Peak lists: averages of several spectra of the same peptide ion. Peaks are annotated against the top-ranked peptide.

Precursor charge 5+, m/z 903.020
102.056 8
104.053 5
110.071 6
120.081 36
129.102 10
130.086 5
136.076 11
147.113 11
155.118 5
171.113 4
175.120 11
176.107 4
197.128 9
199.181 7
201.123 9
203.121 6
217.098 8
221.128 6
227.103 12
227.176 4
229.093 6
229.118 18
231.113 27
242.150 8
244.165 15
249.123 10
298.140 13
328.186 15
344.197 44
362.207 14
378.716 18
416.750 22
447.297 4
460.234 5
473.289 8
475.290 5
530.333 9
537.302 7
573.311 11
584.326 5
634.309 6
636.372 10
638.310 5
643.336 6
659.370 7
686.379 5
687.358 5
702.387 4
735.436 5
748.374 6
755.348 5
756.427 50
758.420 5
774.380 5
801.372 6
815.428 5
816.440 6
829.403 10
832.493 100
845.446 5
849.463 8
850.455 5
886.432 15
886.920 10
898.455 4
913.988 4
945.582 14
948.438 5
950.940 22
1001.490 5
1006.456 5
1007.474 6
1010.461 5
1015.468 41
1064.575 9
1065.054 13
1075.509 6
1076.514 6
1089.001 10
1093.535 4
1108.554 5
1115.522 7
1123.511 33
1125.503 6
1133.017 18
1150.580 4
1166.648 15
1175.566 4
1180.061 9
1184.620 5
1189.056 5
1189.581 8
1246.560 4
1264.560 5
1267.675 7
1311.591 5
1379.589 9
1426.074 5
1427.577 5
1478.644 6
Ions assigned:
m/z 175.120: y1
m/z 530.333: y4
m/z 659.370: y5
m/z 756.427: y6
m/z 378.716: y6²⁺
m/z 1166.648: y10
m/z 1267.675: y11
m/z 913.988: y16²⁺
m/z 1093.535: y19²⁺
m/z 249.123: b2
m/z 362.207: b3
m/z 475.290: b4
m/z 231.113: b2-H2O
m/z 344.197: b3-H2O
m/z 221.128: a2
m/z 447.297: a4
m/z 298.140: int PEA
m/z 102.056: imm E
m/z 104.053: imm M
m/z 110.071: imm H
m/z 120.081: imm F
Peptide candidates:
1. FTLLPTC(cam)C(cam)LGN(deam)C(cam)DKGPN(deam)MMIDEDTHAHLTPEAIPELLER (90%)
Molecular formula: C192H304N50O65S5
Theoretical neutral mass: 4510.0623 Da
Share of listed intensity explained: 29%
Order not fixed by the main ion series: F1-T2, P5-I20, D21-D23, T24-L28, P30-I33, L36-E38

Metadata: Species: Escherichia coli. The fragmentation method was HCD.